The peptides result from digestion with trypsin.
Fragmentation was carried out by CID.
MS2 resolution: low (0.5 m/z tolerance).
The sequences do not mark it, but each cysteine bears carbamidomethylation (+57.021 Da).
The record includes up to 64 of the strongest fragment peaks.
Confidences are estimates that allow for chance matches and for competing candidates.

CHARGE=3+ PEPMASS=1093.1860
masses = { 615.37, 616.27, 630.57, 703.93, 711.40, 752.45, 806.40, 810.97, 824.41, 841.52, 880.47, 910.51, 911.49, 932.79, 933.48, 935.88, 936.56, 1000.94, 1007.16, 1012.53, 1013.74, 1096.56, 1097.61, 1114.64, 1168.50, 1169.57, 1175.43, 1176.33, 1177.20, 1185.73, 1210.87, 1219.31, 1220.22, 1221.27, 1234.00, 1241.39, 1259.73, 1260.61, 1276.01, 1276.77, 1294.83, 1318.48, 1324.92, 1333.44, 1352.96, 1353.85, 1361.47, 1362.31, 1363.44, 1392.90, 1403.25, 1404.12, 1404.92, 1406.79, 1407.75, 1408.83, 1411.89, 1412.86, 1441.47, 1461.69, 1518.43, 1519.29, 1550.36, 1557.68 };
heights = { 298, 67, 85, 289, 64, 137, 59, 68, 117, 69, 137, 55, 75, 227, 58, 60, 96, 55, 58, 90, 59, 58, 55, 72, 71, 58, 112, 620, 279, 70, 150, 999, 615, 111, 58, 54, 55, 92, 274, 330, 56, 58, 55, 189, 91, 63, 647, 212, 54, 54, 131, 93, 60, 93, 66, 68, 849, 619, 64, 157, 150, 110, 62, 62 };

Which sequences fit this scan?
IENVTGNLSWANDNETIFYSEQHPETLR (confident, 99%)

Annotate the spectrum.
1219.31,y20^2
1411.89,y24^2
1361.47,y23^2
615.37,y5
703.93,y11^2
1276.01,y21^2
932.79,y15^2
1518.43,y26^2
752.45,y6
880.47,y7
824.41,b8-17
1175.43,y19^2
936.56,b17^2
1406.79,y11
1012.53,y26^3
630.57,y10^2
911.49,b9-17
1114.64,b10
1168.50,b11-17
1185.73,b11
841.52,b8
810.97,y13^2
616.27,y5 iso1
1407.75,y11 iso1
711.40,b7-17
1169.57,b11-17 iso1
1000.94,b18-18^2
1259.73,y10
910.51,b9-18